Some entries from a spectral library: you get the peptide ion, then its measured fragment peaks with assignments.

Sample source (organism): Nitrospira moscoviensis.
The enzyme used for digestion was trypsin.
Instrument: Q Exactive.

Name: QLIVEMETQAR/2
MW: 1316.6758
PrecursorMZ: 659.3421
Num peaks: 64
101.0708 225 a1
102.0551 105 imm E
110.0714 72
112.0872 77 imm R-NH3
120.0804 456
129.0652 78
129.1016 268
130.0858 102
136.0756 85
141.0653 99
141.1020 82
143.1174 148
147.1121 245
158.0918 104 y1-NH3
165.1019 171
169.0976 69
169.1328 146
171.1119 145
175.1183 366 y1
185.1642 181 int. IV-CO
196.1437 528
197.1279 461
199.1796 77
201.0862 77
201.1229 85 int. VE-CO
213.1589 103 int. IV
214.1538 930 a2
224.1381 679 b2-H2O
225.1228 106 b2-NH3
229.1175 126 int. VE
242.1487 570 b2
246.1540 88 y2
260.1963 109
276.1340 84
305.1799 88
310.2106 109
315.2001 104
337.2205 246 b3-H2O
338.2055 289 b3-NH3
355.2311 341 b3
399.2207 109
471.7631 86
475.2619 338 y4
490.2591 98
519.7830 96
520.2867 126
520.7899 159
604.3046 221 y5
605.2885 103
630.3478 70
650.3314 118 p-H2O++
687.3625 67
728.3820 94
735.3427 558 y6
736.3370 146
815.4206 69
846.3660 124 y7-H2O
847.3762 149
864.3832 847 y7
963.4507 999 y8
965.4476 84
1015.4841 142
1039.5485 81
1076.5341 684 y9
Probability correct: 99%

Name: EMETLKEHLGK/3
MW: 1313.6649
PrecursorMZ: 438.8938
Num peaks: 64
101.0710 65
102.0549 386 a1
104.0528 109 imm M
110.0712 121 imm H
113.0705 128
129.1017 896 y1-H2O
130.0857 349 y1-NH3
131.0811 203
140.0702 44
141.0649 52
147.1121 600 y1
159.0753 133
167.0806 999
185.0914 182
186.1226 125 y2-H2O
187.1431 305
195.0753 93
201.1227 129
204.1334 321 y2
213.0856 87
214.1173 50
215.0837 144
215.1386 43
226.1544 41
228.1329 62
233.0943 122 a2
242.1489 43
243.0788 92 b2-H2O
246.1801 92
251.1501 94
254.1487 46
261.0890 44 b2
263.0848 54
264.0862 102
267.1077 42
285.1552 52
317.2169 196 y3
346.1957 61
347.6962 45 y6-NH3++
356.2119 96 y6++
357.1934 78
380.1918 62 int. EHL
388.2528 88
389.2557 92
412.7499 58 y7++
454.2709 142 y4
463.2735 117 y8++
488.3233 49
489.3251 53
508.2883 54 int. LKEH
509.7842 45
518.7900 166 y9-H2O++
527.7949 68 y9++
537.3091 50
565.3029 87 y5-H2O
583.3146 162 y5
602.3693 83
603.3695 169
650.3939 57
711.4091 156 y6
716.4547 60
717.4547 100
720.3611 41
824.4940 51 y7
Probability correct: 99%

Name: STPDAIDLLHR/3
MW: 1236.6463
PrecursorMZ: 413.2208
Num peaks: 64
86.0966 999 imm L/I
88.0396 117 imm D
89.0599 349
98.0600 278
102.0550 55
107.0497 58
110.0713 137 imm H
116.0703 866
116.0780 64
120.0804 156
127.0752 113
129.0655 97
129.1020 159
130.0645 182
132.0803 105
133.0643 400
133.0853 396
136.0753 67
143.0448 123
143.0810 484
143.1174 75
157.1331 202
159.0758 101
161.0914 553 a2
169.0747 54
170.0595 118
175.0960 171
175.1183 715 y1
177.1118 135
185.0914 241
185.1275 57
187.0701 97
189.0863 326 b2
201.1217 57
213.0858 492
240.0973 83
264.0071 84
274.1161 190
282.0175 193
283.1738 335
284.1233 388 int. PDA
294.0160 54
295.1494 74 y2-NH3
300.1535 53 int. DAI
303.2122 58
312.1765 330 y2
341.8802 54
350.5280 103 y9+++
369.2124 89
395.2177 64
397.2054 62 int. PDAI
402.2793 96
419.2498 54 y7++
425.2592 341 y3
450.7267 57
512.2324 160 int. PDAID
531.3209 71
538.3447 416 y4
653.3693 527 y5
678.3858 108
766.4534 156 y6
837.4886 171 y7
952.5148 208 y8
953.5061 131
Probability correct: 99%

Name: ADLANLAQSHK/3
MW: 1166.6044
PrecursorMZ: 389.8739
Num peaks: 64
84.0450 22 imm Q-NH3
84.0810 67 imm K-NH3
86.0967 999 imm L/I
87.0555 85 imm N
88.0396 64 imm D
96.0446 20
110.0713 120 imm H
115.0865 92
129.1019 61 y1-H2O
130.0860 35 y1-NH3
141.0652 569
141.1014 19
147.1121 69 y1
156.0760 45
157.1328 213 int. LA-CO
158.0918 24 int. AN-CO
159.0758 270 a2
169.0601 57 b2-H2O
183.1123 72
185.1277 130 int. LA
186.0867 212 int. AN
187.0706 209 b2
200.1382 142 int. NL-CO
201.1226 415 int. DL-CO
211.1060 22
225.0974 133 int. SH
228.1336 42 int. NL
229.1169 208 int. DL
254.1488 71
266.1605 92 y2-H2O
282.1436 49 b3-H2O
284.1701 155 y2
299.1698 162 int. LAN
300.1512 77 b3
325.1861 55
342.1937 20 y6++
353.1888 42 y3-H2O
354.1407 20
355.0685 40
371.2018 163 y3
396.1939 30
399.2168 34 y7++
414.1964 25 int. DLAN
424.1902 50 int. AQSH
426.2182 42 y8-NH3++
434.7347 54 y8++
440.2130 23
442.2027 30
481.2491 70 y4-H2O
482.2331 92 y4-NH3
485.2370 29 b5
499.2590 88 y4
535.2688 20
552.2863 30 y5-H2O
570.2971 384 y5
683.3798 167 y6
779.4076 22 b8-H2O
780.3916 46 b8-NH3
797.4185 117 b8
808.3807 20
851.4285 27 y8-NH3
868.4616 85 y8
869.4490 40
1106.1014 21
Probability correct: 99%

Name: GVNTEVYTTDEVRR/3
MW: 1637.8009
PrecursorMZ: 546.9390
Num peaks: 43
117.6009 61
127.4926 64
129.1016 999 a2
130.0854 70
136.0747 314 imm Y
143.1163 95
147.1117 115
153.5939 43
153.6049 43
157.0957 197 b2
173.1267 51
175.1183 351 y1
187.0698 55
187.1059 61
190.8489 52
198.0854 80 int. NT-H2O
199.0698 63
201.1225 71
209.0629 66
216.0965 145 int. NT
231.0959 80 int. TE
272.1692 71
280.1667 94 y4++
301.0559 59
303.1756 64
366.4471 52
412.1810 62
438.7263 81 y7++
520.2621 199 y8++
559.3275 121 y4
569.7906 267 y9++
588.3103 57
625.8068 102 y10-NH3++
634.3153 174 y10++
658.3252 66
684.8389 64 y11++
685.3378 102 y11++ M+1
732.8642 75 y12-H2O++
733.3475 180 y12-NH3++
741.8552 143 y12++
889.3489 54
979.4876 52
1022.4745 68 y8-NH3
Probability correct: 99%